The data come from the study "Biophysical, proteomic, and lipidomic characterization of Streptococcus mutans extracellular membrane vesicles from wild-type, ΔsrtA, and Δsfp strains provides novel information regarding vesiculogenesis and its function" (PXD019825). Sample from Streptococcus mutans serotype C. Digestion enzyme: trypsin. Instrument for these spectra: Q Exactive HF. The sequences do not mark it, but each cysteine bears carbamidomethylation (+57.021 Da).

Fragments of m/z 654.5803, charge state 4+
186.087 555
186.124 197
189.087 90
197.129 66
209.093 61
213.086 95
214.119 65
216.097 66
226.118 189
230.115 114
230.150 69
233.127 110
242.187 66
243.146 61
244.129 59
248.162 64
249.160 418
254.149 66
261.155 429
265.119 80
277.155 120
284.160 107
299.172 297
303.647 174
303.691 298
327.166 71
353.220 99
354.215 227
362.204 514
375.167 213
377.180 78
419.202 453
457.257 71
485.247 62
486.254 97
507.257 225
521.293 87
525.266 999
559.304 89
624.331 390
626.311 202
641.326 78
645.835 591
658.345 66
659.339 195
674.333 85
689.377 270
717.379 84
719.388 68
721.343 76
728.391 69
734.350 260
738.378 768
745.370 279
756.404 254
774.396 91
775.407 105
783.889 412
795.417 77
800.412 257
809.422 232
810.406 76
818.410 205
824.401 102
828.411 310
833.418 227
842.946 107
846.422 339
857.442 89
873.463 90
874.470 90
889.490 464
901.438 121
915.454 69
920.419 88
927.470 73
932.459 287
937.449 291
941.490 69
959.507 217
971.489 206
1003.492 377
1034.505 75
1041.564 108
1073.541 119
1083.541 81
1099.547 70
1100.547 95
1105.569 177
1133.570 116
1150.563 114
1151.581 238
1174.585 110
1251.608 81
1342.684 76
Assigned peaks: y2 at 261.155, y3 at 362.204, y4 at 525.266, y5 at 624.331, y6 at 738.378, y7 at 901.438, y17 2+ at 971.489, b2 at 189.087, b5 at 559.304, b6 at 674.333, b7 at 745.370, b8 at 846.422, b9 at 959.507, b10 at 1073.541, b11 at 1174.585, b15 2+ at 809.422, y2-H2O at 243.146, y2-NH3 at 244.129, y4-H2O at 507.257, y6-NH3 at 721.343, y16-NH3 2+ at 927.470, b3-H2O at 284.160, b8-H2O at 828.411, b9-H2O at 941.490, b15-H2O 2+ at 800.412, a7 at 717.379, int. PYN at 375.167, int. YNV at 377.180, int. LKED at 486.254
Sequence: TSLKEDATINTKIDSPYNVYTNK
ID confidence: 90%
Mods: none | Chemical formula: C114H183N29O41 | Mass error: -7.8 ppm | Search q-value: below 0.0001 | Protein: Endolytic murein transglycosylase (mltG, A0AAX1K374) | Residues: 553-575
Likely also present: ANLVVSETFANEGPTMKR/3 at m/z 655.34, with b2 at 186.087, b3 at 299.172, y6 at 689.377, y8 at 932.459, y9 at 1003.492, y10 at 1150.563, y11 at 1251.608